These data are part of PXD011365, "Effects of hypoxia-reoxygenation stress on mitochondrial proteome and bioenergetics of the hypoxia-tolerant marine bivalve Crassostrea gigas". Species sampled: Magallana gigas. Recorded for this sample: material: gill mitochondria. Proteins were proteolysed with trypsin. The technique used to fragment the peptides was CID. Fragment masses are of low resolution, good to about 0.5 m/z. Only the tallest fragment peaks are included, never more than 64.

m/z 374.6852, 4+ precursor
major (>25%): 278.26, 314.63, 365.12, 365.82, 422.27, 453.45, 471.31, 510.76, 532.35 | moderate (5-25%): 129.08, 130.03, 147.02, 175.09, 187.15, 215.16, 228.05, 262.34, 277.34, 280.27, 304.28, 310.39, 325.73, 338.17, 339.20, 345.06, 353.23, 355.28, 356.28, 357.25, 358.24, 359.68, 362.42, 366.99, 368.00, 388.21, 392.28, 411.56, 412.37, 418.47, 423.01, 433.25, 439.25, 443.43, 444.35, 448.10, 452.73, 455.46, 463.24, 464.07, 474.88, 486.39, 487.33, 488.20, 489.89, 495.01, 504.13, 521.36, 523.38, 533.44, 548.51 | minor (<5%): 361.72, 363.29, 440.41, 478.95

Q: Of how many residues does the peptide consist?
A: Its length is 12 residues.

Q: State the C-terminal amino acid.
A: Lysine (K)

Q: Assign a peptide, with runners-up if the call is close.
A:
1. RFEDAEVQKDMK (95%)

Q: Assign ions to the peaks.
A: y(2) (278.26), b(2) (304.28), b(5)²⁺ (310.39), b(6)-H2O²⁺ or y(6)-H2O²⁺ (365.82), b(3) (433.25), y(7)²⁺ (439.25), y(8)²⁺ (474.88), y(4) (521.36), y(9)²⁺ (532.35), b(4) (548.51)

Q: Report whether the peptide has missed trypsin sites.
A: After R1 and K9; 2 in total.

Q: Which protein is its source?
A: Stress-70 protein, mitochondrial (CGI_10016162, K1P9D0), residues 143 to 154; it is shared, with other genes numbering 3.

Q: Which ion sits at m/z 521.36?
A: m/z 521.36: y(4), the last 4 residues (KDMK), charge 1+.